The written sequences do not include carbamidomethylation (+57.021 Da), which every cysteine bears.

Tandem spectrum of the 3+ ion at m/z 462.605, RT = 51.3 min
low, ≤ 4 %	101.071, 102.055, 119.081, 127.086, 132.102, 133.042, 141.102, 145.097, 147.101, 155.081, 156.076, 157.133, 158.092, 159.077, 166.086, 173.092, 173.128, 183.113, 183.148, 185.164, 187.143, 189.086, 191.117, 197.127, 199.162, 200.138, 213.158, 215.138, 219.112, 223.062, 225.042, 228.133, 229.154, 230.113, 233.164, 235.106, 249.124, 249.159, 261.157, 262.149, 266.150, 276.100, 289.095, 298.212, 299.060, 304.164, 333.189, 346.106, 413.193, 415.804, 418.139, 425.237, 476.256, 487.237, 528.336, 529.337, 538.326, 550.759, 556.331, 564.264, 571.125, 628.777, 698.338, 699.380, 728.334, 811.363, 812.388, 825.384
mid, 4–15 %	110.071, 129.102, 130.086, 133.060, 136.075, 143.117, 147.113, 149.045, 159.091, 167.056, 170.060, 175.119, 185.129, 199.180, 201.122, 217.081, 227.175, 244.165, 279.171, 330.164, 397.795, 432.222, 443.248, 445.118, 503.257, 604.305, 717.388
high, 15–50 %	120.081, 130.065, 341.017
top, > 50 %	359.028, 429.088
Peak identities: Imm-Q 101.071 | Imm-E 102.055 | y1-NH3 158.092 | y1 175.119 | a2 199.180 | b2 227.175 | y2 304.164 | b4-H2O 425.237 | y3 432.222 | b4 443.248 | y4 503.257 | a5 528.336 | b5-H2O 538.326 | b5 556.331 | y5 604.305 | y6-H2O 699.380 | y6 717.388
Proposed peptide: IISELILTAQER
Posterior probability: 0.90
Mods: none | Theoretical neutral mass: 1384.7926 Da | Bonds covered: 9 of 11 | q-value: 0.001 | Species: Homo sapiens | Precursor neutral mass: 1384.793 Da | Specificity: one end was not made by the enzyme

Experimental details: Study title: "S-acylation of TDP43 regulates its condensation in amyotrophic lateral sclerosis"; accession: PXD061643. The sample comes from Homo sapiens. The sample: strain: SH-SY5Y; material: cells; genotype: TurboID-TDP43 wild type; extract: streptavidin pull-down. Protease: trypsin. These are HCD spectra acquired on Q Exactive.